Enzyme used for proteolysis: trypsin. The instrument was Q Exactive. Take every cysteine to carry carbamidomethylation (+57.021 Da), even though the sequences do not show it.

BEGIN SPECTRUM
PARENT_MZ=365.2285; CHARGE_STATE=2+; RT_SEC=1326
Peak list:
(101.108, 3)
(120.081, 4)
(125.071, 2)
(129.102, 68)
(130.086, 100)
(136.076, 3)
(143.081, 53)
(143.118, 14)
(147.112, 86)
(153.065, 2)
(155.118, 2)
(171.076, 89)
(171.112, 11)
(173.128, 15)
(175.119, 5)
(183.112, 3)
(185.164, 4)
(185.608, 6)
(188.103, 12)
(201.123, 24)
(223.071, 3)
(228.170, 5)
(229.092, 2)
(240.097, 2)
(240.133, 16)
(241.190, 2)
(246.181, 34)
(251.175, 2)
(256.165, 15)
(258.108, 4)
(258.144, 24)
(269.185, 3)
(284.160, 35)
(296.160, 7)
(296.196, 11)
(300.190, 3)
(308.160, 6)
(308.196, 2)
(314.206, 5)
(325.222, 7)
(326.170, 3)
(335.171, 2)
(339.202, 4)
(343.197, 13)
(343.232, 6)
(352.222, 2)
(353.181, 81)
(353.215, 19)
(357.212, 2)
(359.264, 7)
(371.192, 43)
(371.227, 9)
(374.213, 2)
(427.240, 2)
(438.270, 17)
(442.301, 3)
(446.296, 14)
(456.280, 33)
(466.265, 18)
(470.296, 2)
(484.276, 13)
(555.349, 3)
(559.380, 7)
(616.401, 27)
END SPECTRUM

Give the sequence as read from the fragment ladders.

For the precursor at m/z 365.2285 in charge state 2+, the neutral mass is 728.442 Da.

y ions: C-terminus first, starting mass water plus a proton (19.018):
y1 147.112: +128.094 = K
y2 246.181: +99.069 = V
y3 359.264: +113.083 = L/I
From: last y ion; to: whole peptide (MH+); difference: 370.19 = a gap, not read here

b ladder from the N-terminus, baseline proton = 1.007:
b2 143.081: +142.074 = a mass that would fit A + A
b3 258.108: +115.027 = D
b4 371.192: +113.084 = L/I
b5 484.276: +113.084 = L/I
Last b ion to MH+ minus water: 227.16 = tentatively K + V, order unknown

Together the steps give [142.074 Da]DLLVK, with each open stretch written as its mass. Mass does not tell L from I, so L stands for either.

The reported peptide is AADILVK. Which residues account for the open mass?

- AA: calculated 142.074, observed 142.074
Whole peptide: calculated 728.443 Da, measured 728.442.

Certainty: 90%
Explained peaks: imm K at 101.108; b2-H2O at 125.071; y1-H2O at 129.102; y1-NH3 at 130.086; b2 at 143.081; y1 at 147.112; y2-H2O at 228.170; b3-H2O at 240.097; y2 at 246.181; b3 at 258.108; a4 at 343.197; b4-H2O at 353.181; y3 at 359.264; b4 at 371.192; a5 at 456.280; b5-H2O at 466.265; b5 at 484.276